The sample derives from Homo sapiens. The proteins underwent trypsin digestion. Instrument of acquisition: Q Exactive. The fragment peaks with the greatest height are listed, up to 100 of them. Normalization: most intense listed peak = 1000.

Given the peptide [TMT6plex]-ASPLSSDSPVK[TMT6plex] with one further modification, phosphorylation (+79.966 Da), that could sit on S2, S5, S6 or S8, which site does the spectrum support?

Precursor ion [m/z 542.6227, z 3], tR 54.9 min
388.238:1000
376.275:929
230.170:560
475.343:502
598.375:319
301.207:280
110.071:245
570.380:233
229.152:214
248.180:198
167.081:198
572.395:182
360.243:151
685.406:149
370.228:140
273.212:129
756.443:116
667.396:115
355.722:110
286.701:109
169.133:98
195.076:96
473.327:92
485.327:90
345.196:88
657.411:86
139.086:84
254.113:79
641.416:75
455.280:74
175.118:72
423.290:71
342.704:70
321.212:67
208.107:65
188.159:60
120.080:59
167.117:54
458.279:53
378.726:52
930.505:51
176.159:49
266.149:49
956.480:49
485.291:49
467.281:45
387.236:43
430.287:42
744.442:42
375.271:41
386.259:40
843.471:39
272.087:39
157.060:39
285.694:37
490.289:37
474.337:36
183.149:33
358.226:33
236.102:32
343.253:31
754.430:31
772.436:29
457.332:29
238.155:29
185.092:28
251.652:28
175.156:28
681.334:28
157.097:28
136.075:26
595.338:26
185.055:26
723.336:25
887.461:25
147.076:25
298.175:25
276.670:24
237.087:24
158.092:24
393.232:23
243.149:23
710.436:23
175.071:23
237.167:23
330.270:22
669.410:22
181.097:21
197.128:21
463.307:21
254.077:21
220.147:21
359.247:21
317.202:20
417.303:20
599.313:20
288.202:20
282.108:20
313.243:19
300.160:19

With the modification on S8 there is a fit to b6 at 772.436 and b7 at 887.461; with it on S6 there is not. ion(s): b5 at 685.406, b6 at 772.436 and b7 at 887.461 | fits: S8 | does not fit: S5. b2 at 388.238, b4 at 598.375 and b5 at 685.406 can be matched with the modification on S8, but not with it on S2. S8 is the site: [TMT6plex]-ASPLSSDS[Phospho]PVK[TMT6plex].

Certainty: secure
What each peak is:
y1: 376.275
y2: 475.343
y3: 572.395
y3²⁺: 286.701
b1: 301.207
b2: 388.238
b3: 485.291
b4: 598.375
b5: 685.406
b6: 772.436
b7: 887.461
y1-NH3: 359.247
y2-H2O: 457.332
y4-H3PO4: 641.416
y4-H3PO4²⁺: 321.212
y5-H3PO4: 756.443
y5-H3PO4²⁺: 378.726
y6-H3PO4: 843.471
y7-H3PO4: 930.505
b2-H2O: 370.228
b3-H2O: 467.281
b5-H2O: 667.396
b6-H2O: 754.430
b8-H3PO4: 956.480
a1: 273.212
a2: 360.243
a4: 570.380
a5: 657.411
a6: 744.442
internal SS-CO: 147.076
internal SS-H2O: 157.060
internal SP-CO: 157.097
internal SP-H2O: 167.081
internal PV-CO: 169.133
internal SS: 175.071
internal SP: 185.092
internal PV: 197.128
internal SPL: 298.175
intact tag: 230.170